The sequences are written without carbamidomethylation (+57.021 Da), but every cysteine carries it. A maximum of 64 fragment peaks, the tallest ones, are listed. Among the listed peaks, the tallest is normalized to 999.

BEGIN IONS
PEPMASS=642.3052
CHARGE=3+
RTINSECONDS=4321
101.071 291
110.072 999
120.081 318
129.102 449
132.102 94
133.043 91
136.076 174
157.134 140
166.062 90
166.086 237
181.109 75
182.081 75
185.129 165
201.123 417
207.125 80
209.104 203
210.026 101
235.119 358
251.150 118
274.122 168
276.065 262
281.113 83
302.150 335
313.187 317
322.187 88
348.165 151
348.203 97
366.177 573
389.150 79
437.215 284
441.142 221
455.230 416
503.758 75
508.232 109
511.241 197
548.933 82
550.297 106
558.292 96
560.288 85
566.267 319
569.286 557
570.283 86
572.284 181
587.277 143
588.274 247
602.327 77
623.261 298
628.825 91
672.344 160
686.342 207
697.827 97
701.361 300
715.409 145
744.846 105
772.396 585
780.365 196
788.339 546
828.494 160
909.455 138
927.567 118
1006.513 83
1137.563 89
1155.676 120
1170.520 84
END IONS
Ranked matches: {"DLHALGSARTDPHLCDF": 0.99}
Monoisotopic mass: 1923.8897 Da
Share of listed intensity explained: 46%
Neutral mass: 1923.894 Da
Order not fixed by the main ion series: D1-L2, G6-D11, P12-H13
Ion assignments:
m/z 110.072: immonium H
m/z 120.081: immonium F
m/z 133.043: immonium C(cam)
m/z 166.086: y1
m/z 201.123: a2
m/z 281.113: y2
m/z 322.187: int LHA
m/z 348.165: b3-H2O
m/z 348.203: int PHL
m/z 366.177: b3
m/z 389.150: int LCD
m/z 437.215: b4
m/z 441.142: y3
m/z 508.232: int PHLC
m/z 550.297: b5
m/z 566.267: y15³⁺
m/z 569.286: b11²⁺
m/z 623.261: int PHLCD
m/z 686.342: b13²⁺
m/z 744.846: y13²⁺
m/z 780.365: y14²⁺
m/z 788.339: y6
m/z 1137.563: b11

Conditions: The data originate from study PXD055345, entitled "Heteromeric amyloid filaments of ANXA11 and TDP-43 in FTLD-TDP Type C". Taxon: Homo sapiens. Recorded for this sample: material: prefrontal cortex, sarkosyl-insoluble filament extract; clinical group: FTLD-TDP type C; extract: sarkosyl-insoluble, chymotrypsin digest; fraction: 3. Digestion: chymotrypsin. The peptide ions were fragmented by HCD; the mass spectrometer was Q Exactive Plus.